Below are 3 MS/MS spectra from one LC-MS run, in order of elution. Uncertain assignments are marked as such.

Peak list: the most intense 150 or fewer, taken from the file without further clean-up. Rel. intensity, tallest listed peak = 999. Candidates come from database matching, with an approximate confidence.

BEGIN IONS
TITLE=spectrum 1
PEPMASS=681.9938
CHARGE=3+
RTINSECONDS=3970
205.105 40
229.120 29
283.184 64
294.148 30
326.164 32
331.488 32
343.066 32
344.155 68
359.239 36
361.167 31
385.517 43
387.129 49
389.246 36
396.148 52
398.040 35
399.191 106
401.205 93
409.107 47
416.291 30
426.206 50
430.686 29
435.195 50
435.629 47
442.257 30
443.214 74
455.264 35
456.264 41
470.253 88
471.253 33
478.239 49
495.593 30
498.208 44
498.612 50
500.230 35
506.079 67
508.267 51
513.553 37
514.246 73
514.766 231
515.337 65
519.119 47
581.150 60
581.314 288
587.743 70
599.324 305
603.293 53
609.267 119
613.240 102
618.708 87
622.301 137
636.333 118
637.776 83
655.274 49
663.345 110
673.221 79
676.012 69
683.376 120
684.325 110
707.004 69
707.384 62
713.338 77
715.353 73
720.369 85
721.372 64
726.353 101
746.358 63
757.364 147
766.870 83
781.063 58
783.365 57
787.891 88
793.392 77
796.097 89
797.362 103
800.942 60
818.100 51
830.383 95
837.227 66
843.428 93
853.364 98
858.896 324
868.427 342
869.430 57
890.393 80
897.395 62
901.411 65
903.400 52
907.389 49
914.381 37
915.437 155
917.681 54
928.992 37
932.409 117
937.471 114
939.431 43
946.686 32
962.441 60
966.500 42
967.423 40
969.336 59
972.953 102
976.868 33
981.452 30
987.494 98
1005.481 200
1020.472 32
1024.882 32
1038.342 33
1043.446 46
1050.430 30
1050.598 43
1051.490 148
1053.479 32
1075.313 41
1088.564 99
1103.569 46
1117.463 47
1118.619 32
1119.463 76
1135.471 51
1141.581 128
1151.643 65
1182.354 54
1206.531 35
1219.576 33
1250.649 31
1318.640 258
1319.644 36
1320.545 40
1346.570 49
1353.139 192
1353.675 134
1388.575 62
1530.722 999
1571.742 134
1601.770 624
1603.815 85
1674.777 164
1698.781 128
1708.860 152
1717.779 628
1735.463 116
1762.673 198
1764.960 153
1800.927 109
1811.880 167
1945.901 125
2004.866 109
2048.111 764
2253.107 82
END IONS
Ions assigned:
599.324 y4
868.427 y7
1005.481 y8
1219.576 y10
1318.640 y11
1530.722 y13
1601.770 y14
858.896 y15++
915.437 y16++
972.953 y17++
443.214 b4
514.246 b5
581.314 y4-H2O
793.392 y6-H2O
426.206 y7-NH3++
757.364 y13-NH3++
1698.781 y15-H2O
1811.880 y16-H2O
869.430 y7 13C
1319.644 y11 13C
Best candidate: VDIDAPDVDVHGPDW[+15.9949]HLK (confidence 0.65) / VDIDAPDVDVHGPDWH[+15.9949]LK (confidence 0.05) / none of these (confidence 0.30)
Localization is not certain.
Measured neutral mass: 2042.960 Da

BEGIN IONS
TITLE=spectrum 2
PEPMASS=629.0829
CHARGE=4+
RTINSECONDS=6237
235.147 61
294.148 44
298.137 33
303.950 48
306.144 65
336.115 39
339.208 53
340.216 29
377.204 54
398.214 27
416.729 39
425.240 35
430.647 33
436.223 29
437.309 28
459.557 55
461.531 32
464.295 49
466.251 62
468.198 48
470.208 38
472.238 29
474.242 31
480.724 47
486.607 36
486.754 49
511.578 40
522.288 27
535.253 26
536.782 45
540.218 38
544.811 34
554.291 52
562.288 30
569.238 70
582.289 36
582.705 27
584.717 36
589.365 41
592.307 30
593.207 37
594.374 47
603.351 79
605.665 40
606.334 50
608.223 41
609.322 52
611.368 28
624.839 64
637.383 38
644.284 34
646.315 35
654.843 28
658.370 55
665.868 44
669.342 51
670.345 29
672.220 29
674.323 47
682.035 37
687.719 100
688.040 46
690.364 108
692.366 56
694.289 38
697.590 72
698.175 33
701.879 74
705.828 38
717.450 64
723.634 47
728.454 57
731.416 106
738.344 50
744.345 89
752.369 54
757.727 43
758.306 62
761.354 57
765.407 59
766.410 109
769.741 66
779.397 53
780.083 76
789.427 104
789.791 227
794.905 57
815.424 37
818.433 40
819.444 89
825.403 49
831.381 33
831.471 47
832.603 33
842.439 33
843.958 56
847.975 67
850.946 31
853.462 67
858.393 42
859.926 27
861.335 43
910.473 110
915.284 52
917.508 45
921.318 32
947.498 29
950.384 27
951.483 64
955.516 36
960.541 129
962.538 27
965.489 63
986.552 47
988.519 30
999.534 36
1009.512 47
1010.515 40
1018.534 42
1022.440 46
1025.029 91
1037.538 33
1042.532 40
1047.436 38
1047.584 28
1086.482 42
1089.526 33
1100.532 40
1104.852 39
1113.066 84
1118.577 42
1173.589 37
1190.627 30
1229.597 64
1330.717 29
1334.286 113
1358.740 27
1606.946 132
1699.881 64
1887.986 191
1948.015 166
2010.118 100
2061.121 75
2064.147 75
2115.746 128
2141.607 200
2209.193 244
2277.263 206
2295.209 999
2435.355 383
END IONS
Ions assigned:
377.204 y3
589.365 y5
717.450 y6
960.541 y8
544.811 y9++
609.322 y10++
1330.717 y11
665.868 y11++
1948.015 y16
2061.121 y17
687.719 y17+++
2295.209 y19
789.427 y20+++
306.144 b3
592.307 b10++
794.905 y13-NH3++
843.958 y14-H2O++
1018.534 b9-H2O
624.839 parent-NH3++++
Best candidate: FASFIDKVQFLEQQN[+0.9840]KVLETK (confidence 0.75) / FASFIDKVQFLEQQ[+0.9840]NKVLETK (confidence 0.20)
Localization is not certain.
Species: Homo sapiens
Measured neutral mass: 2512.302 Da

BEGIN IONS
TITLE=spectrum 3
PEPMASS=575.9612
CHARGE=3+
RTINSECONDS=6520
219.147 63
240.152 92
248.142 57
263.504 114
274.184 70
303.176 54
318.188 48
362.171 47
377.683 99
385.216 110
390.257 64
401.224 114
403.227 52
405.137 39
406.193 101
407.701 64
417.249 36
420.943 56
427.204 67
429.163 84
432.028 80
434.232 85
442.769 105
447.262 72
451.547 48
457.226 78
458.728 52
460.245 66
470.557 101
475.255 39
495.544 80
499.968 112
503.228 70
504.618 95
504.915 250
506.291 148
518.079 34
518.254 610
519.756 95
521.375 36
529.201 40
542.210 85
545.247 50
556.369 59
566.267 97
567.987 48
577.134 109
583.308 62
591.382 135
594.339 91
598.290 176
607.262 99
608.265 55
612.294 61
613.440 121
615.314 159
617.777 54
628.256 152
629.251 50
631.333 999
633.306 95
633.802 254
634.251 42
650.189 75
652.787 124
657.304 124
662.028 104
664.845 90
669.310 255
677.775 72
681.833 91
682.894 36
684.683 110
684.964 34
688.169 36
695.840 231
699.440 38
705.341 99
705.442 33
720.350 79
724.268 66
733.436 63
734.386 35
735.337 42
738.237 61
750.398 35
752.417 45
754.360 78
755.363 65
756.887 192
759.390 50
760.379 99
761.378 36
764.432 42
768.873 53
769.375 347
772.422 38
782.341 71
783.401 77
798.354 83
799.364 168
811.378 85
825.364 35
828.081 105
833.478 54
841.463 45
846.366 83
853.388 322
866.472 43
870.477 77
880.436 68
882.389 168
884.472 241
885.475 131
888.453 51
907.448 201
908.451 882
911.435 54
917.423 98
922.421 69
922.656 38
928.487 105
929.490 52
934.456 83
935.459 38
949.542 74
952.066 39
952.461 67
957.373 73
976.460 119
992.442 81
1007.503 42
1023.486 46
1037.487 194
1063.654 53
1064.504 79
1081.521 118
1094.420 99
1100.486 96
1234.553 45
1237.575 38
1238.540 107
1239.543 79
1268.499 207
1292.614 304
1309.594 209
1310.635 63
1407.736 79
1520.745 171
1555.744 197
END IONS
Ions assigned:
274.184 y2
403.227 y3
542.210 y4
754.360 y6
377.683 y6++
952.461 y8
1309.594 y11
1555.744 y13
417.249 b4
385.216 y3-H2O
934.456 y8-H2O
695.840 y12-H2O++
769.375 y13-H2O++
755.363 y6 13C
935.459 y8-H2O 13C
Best candidate: AVFVDLEPTVIDEVR with an aluminium ion in place of three protons (+23.958 Da) (unlocalised) (confidence 0.40) / none of these (confidence 0.60)
Measured neutral mass: 1724.862 Da

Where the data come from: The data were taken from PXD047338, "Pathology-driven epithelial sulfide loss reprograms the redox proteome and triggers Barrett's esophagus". The sample under study is from Homo sapiens. The study examines protein persulfidation and total proteome changes in esophageal epithelium across healthy squamous, reflux-exposed (GERD) and metaplastic (Barrett's esophagus) tissue from patients. Experimental models altering hydrogen sulfide levels are also used. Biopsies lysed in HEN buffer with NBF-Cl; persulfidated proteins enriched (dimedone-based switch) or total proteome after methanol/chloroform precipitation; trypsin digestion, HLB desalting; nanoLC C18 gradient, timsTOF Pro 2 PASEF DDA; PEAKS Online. Sample conditions: material: esophageal biopsy. The proteins had been digested by trypsin. Data were collected on timsTOF Pro 2.